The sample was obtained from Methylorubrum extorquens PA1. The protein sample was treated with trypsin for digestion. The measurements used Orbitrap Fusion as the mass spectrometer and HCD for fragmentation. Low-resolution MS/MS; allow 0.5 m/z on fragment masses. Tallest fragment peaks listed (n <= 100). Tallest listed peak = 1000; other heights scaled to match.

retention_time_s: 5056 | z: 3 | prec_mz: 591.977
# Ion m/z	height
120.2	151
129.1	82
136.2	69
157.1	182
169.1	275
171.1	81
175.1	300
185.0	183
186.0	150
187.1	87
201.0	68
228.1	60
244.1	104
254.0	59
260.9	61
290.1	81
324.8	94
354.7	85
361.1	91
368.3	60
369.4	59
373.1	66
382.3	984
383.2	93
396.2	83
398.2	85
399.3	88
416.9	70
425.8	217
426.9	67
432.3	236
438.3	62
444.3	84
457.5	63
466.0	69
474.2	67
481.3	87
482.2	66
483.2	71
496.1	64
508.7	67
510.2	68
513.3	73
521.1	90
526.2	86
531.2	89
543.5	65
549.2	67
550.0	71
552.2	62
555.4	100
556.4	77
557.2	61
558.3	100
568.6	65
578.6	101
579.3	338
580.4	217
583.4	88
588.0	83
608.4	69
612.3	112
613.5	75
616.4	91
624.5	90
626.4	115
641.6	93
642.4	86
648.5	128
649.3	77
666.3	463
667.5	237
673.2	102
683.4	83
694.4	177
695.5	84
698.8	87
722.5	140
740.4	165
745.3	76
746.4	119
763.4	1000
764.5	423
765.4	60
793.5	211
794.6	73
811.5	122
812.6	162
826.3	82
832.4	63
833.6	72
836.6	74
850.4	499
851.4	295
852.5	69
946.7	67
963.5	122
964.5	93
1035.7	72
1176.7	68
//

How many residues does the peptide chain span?
18 residues.

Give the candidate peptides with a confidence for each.
GQGGLLDVALSPSFAADR
Posterior probability: 0.99

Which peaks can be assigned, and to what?
y7 763.4
y7++ 382.3
y8 850.4
y6 666.3
y7 M+1 764.5
y5 579.3
y1 175.1
y8 M+1 851.4
b2-NH3 169.1
y6 M+1 667.5
y4 432.3
y8++ 425.8
b9-H2O 793.5
y1-H2O 157.1
b8 740.4
F immonium 120.2
b9 811.5
y9 963.5
y7-NH3 746.4
y9 M+1 964.5
y3 361.1
b6 526.2
b5-NH3 396.2
y2 290.1
b9-H2O M+1 794.6
y8-H2O 832.4